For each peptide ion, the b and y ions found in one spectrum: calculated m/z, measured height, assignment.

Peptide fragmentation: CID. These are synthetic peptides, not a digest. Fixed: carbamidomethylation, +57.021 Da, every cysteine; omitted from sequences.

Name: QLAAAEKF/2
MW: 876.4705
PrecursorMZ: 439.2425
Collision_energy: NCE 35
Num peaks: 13
166.086 44 y1+
294.181 19 y2+
313.187 48 b3+
356.703 16 b7++
384.224 19 b4+
423.224 16 y3+
455.261 9 b5+
494.261 38 y4+
565.298 100 y5+
584.304 27 b6+
636.335 3 y6+
712.399 42 b7+
749.419 5 y7+

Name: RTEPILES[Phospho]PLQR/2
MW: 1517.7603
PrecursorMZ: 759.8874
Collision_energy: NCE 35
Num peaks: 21
258.156 3 b2+
303.178 4 y2+
387.199 18 b3+
416.262 2 y3+
503.734 2 b8++
513.314 100 y4+
597.336 9 b5+
631.313 2 y10++
672.832 2 b11++
680.313 10 y5+
681.837 3 y11++
710.420 8 b6+
809.355 2 y6+
839.462 19 b7+
922.439 4 y7+
1006.461 2 b8+
1035.523 6 y8+
1132.576 13 y9+
1216.597 4 b10+
1344.656 8 b11+
1362.667 1 y11+

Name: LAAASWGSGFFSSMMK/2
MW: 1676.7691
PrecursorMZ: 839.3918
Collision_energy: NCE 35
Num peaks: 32
256.166 3 b3+
278.153 2 y2+
327.203 4 b4+
409.194 3 y3+
414.235 4 b5+
496.226 9 y4+
511.228 12 y9++
583.258 17 y5+
600.314 10 b6+
632.778 4 y11++
657.336 3 b7+
676.294 3 y12++
711.813 6 y13++
730.326 17 y6+
744.367 4 b8+
747.331 15 y14++
782.850 5 y15++
801.389 2 b9+
877.395 10 y7+
934.416 28 y8+
948.457 4 b10+
1021.448 28 y9+
1078.470 100 y10+
1095.526 5 b11+
1182.558 4 b12+
1264.549 39 y11+
1269.590 1 b13+
1351.581 34 y12+
1400.630 2 b14+
1422.618 7 y13+
1493.655 3 y14+
1531.671 4 b15+

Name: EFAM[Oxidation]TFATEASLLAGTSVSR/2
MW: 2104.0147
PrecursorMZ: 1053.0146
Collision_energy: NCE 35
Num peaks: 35
361.219 4 y3+
448.251 22 y4+
495.191 4 b4+
549.299 16 y5+
596.238 8 b5+
606.321 96 y6+
646.346 4 y13++
677.358 100 y7+
681.865 6 y14++
743.307 12 b6+
790.442 90 y8+
805.923 6 y16++
814.344 10 b7+
879.441 16 y17++
903.526 36 y9+
914.959 20 y18++
915.392 14 b8+
988.493 18 y19++
990.558 60 y10+
1044.434 24 b9+
1061.595 50 y11+
1115.471 16 b10+
1190.638 42 y12+
1202.503 10 b11+
1291.685 56 y13+
1315.588 16 b12+
1362.722 58 y14+
1428.672 26 b13+
1499.709 32 b14+
1509.791 18 y15+
1556.730 6 b15+
1610.838 14 y16+
1657.778 10 b16+
1744.810 2 b17+
1930.910 4 b19+

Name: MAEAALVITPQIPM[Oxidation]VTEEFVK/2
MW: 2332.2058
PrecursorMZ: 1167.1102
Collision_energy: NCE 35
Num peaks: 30
474.202 2 b5+
522.292 1 y4+
587.286 7 b6+
651.335 2 y5+
668.844 3 y11++
686.354 17 b7+
717.371 2 y12++
752.383 5 y6+
799.438 19 b8+
851.451 2 y7+
900.486 30 b9+
930.513 1 y16++
998.486 2 y8+
1001.550 2 y18++
1066.071 1 y19++
1095.539 30 y9+
1101.590 1 y20++
1125.597 9 b11+
1208.623 4 y10+
1238.681 12 b12+
1336.682 2 y11+
1433.734 100 y12+
1534.782 49 y13+
1581.838 2 b15+
1647.866 21 y14+
1682.886 1 b16+
1746.935 6 y15+
1811.928 1 b17+
1860.019 1 y16+
1940.971 1 b18+

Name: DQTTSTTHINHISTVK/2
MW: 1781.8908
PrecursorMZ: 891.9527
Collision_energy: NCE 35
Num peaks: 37
345.140 5 b3+
347.229 11 y3+
434.261 48 y4+
436.691 2 b8++
446.188 3 b4+
524.799 5 y9++
533.220 2 b5+
547.345 20 y5+
575.322 2 y10++
618.784 23 b11++
625.846 3 y11++
634.268 9 b6+
669.362 15 y12++
675.326 38 b12++
684.404 27 y6+
718.842 14 b13++
719.886 35 y13++
735.316 5 b7+
769.366 18 b14++
770.410 64 y14++
798.447 80 y7+
818.900 61 b15++
834.439 100 y15++
872.374 29 b8+
911.531 50 y8+
985.458 56 b9+
1048.590 74 y9+
1099.501 26 b10+
1149.637 45 y10+
1236.560 33 b11+
1250.685 36 y11+
1337.717 30 y12+
1349.644 52 b12+
1436.676 11 b13+
1438.765 11 y13+
1539.812 8 y14+
1636.792 3 b15+

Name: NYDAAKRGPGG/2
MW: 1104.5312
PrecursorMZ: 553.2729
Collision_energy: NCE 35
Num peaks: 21
230.114 5 y3+
278.114 27 b2+
287.135 14 y4+
321.688 5 y7++
332.158 9 b6++
357.206 45 y8++
393.140 23 b3+
414.720 82 y9++
438.720 5 b8++
443.236 86 y5+
464.178 23 b4+
487.246 14 b9++
496.251 50 y10++
515.757 68 b10++
535.215 50 b5+
571.331 45 y6+
642.368 45 y7+
713.405 73 y8+
819.411 27 b7+
828.432 100 y9+
876.432 9 b8+

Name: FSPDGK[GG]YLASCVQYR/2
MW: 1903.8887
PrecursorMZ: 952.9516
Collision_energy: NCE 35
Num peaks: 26
338.182 3 y2+
466.241 6 y3+
511.751 6 b8++
565.309 5 y4+
701.351 2 y10++
725.340 10 y5+
729.862 11 y11++
746.347 8 b6+
787.375 1 y12++
812.372 27 y6+
835.901 100 y13++
865.896 1 b14++
879.417 7 y14++
883.409 29 y7+
909.410 10 b7+
996.493 18 y8+
1022.494 11 b8+
1093.531 11 b9+
1159.556 25 y9+
1180.563 3 b10+
1340.594 1 b11+
1401.694 2 y10+
1439.662 3 b12+
1458.716 4 y11+
1567.721 2 b13+
1730.784 3 b14+

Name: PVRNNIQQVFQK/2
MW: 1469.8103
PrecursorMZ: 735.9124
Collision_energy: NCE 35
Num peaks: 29
275.171 9 y2+
347.703 2 b6++
353.230 8 b3+
389.216 3 y6++
411.733 6 b7++
422.240 45 y3+
467.272 25 b4+
475.762 35 b8++
502.780 8 y8++
521.308 24 y4+
525.296 35 b9++
559.801 3 y9++
581.315 13 b5+
598.830 26 b10++
637.852 17 y10++
649.367 18 y5+
662.860 26 b11++
687.386 12 y11++
694.399 44 b6+
777.425 18 y6+
822.458 50 b7+
890.509 5 y7+
950.517 51 b8+
1004.552 7 y8+
1049.585 100 b9+
1118.595 13 y9+
1196.653 68 b10+
1274.696 1 y10+
1324.712 23 b11+

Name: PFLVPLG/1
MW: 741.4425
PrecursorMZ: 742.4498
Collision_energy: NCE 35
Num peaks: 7
245.128 15 b2+
286.176 15 y3+
358.213 49 b3+
385.245 5 y4+
457.281 100 b4+
554.334 4 b5+
667.418 14 b6+

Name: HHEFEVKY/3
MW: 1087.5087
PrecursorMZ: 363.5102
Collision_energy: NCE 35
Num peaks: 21
138.066 5 b2++
182.081 59 y1+
202.587 22 b3++
205.126 4 y3++
269.647 2 y4++
275.125 80 b2+
276.122 94 b4++
310.176 42 y2+
340.643 100 b5++
343.181 29 y5++
390.177 11 b6++
404.168 42 b3+
407.703 3 y6++
409.245 74 y3+
454.225 40 b7++
476.232 3 y7++
538.287 69 y4+
551.236 18 b4+
680.279 15 b5+
685.356 9 y5+
779.347 28 b6+

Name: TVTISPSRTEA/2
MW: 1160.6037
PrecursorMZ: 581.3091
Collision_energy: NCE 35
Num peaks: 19
201.123 10 b2+
219.098 3 y2+
302.171 4 b3+
374.185 1 y7++
415.255 3 b4+
421.740 2 b8++
472.264 6 b9++
481.251 13 y9++
502.287 12 b5+
530.785 3 y10++
536.785 100 b10++
563.278 29 y5+
660.331 26 y6+
686.372 2 b7+
747.363 33 y7+
842.473 2 b8+
860.447 6 y8+
943.521 9 b9+
961.495 22 y9+

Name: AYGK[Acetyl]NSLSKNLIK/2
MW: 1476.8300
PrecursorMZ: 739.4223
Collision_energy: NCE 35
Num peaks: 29
235.108 5 b2+
260.197 10 y2+
292.129 1 b3+
373.281 5 y3+
462.235 11 b4+
487.324 21 y4+
496.264 2 b9++
508.809 3 y9++
553.285 17 b10++
576.278 11 b5+
593.861 15 y10++
609.828 31 b11++
615.419 14 y5+
622.372 100 y11++
663.310 5 b6+
666.370 6 b12++
702.451 39 y6+
703.904 27 y12++
776.394 8 b7+
815.535 20 y7+
863.426 4 b8+
902.567 35 y8+
991.521 9 b9+
1016.610 69 y9+
1105.564 11 b10+
1186.715 3 y10+
1218.648 47 b11+
1243.737 16 y11+
1331.732 57 b12+